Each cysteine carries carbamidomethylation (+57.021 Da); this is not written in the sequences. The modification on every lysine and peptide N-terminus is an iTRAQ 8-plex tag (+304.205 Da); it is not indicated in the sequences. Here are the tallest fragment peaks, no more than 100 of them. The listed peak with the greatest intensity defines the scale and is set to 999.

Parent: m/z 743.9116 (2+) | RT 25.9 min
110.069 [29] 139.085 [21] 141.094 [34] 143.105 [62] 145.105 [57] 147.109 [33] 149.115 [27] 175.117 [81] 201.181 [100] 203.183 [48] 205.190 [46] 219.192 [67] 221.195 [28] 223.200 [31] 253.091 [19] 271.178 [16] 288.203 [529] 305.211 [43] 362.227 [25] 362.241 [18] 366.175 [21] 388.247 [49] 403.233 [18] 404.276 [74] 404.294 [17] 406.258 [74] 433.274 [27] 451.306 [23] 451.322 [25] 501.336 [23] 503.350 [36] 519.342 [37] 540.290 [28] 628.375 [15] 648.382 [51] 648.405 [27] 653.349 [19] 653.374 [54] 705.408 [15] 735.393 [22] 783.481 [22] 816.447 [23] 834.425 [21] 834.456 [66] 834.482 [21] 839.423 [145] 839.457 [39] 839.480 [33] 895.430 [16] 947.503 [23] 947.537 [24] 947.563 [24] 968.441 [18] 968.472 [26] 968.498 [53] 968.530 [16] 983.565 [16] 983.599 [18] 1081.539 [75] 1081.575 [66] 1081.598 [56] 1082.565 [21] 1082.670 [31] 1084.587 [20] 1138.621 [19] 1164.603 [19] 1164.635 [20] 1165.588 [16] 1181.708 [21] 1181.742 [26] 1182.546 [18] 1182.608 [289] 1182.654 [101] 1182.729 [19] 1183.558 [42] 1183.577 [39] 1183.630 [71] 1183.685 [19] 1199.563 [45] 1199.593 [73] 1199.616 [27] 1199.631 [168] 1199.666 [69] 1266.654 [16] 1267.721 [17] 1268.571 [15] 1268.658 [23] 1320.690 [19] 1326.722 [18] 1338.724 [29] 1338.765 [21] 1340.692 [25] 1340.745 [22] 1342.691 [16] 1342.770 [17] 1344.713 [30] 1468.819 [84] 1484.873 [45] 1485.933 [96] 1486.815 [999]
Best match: TLEGELHDLR
Confidence in the match: 99%
Theoretical neutral mass: 1485.8094 Da
Precursor mass error: -0.5 ppm
Explained intensity: 45%
Cleavages seen: 9 of 9
Order not shown by the fragments: none
Assignments:
110.069 imm(H)
175.117 y1+
271.178 y2-NH3+
288.203 y2+
305.211 intact tag
366.175 int. LHD
403.233 y3+
406.258 b1+
501.336 b2-H2O+
519.342 b2+
540.290 y4+
648.382 b3+
653.374 y5+
705.408 b4+
735.393 precursor-NH3++
816.447 b5-H2O+
834.456 b5+
839.423 y7+
947.537 b6+
968.472 y8+
1081.575 y9+
1084.587 b7+
1199.616 b8+
1486.815 precursor+

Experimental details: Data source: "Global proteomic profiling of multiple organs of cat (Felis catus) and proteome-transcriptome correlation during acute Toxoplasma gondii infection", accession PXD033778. The sample comes from Felis catus. Digestion was done with trypsin. The instrument was TripleTOF 5600.